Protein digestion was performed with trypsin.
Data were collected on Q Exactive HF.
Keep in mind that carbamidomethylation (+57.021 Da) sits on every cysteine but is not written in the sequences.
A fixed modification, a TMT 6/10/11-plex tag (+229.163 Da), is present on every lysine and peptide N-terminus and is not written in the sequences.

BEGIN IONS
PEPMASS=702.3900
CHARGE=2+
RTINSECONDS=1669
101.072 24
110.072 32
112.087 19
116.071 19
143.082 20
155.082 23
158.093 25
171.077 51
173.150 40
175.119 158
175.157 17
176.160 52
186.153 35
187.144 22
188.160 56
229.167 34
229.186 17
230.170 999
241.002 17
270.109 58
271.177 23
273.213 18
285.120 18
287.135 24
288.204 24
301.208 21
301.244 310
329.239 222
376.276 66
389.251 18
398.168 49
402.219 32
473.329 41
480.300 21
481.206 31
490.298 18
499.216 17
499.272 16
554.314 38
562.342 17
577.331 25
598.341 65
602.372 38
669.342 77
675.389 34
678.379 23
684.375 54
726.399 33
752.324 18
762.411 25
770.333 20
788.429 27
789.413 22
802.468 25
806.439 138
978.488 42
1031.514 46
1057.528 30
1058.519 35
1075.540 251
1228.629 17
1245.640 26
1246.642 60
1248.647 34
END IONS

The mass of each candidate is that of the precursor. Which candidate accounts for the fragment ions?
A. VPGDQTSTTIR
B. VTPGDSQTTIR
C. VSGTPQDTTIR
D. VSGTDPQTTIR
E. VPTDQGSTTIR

VPGDQTSTTIR (A). Matched ions (b and y): 12 for A, 6 for B, 6 for C, 6 for D and 9 for E.

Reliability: very strong, 99%
Fragment annotation: 175.119 is y_1+ | 288.204 is y_2+ | 389.251 is y_3+ | 490.298 is y_4+ | 577.331 is y_5+ | 678.379 is y_6+ | 806.439 is y_7+ | 978.488 is y_9+ | 1075.540 is y_10+ | 329.239 is b_1+ | 598.341 is b_4+ | 726.399 is b_5+ | 158.093 is y_1-NH3+ | 271.177 is y_2-NH3+ | 788.429 is y_7-H2O+ | 789.413 is y_7-NH3+ | 1057.528 is y_10-H2O+ | 1058.519 is y_10-NH3+ | 301.244 is a_1+ | 270.109 is internal-PGD | 398.168 is internal-PGDQ | 499.216 is internal-PGDQT | 101.072 is Q immonium | 112.087 is R-NH3 immonium | 230.170 is whole tag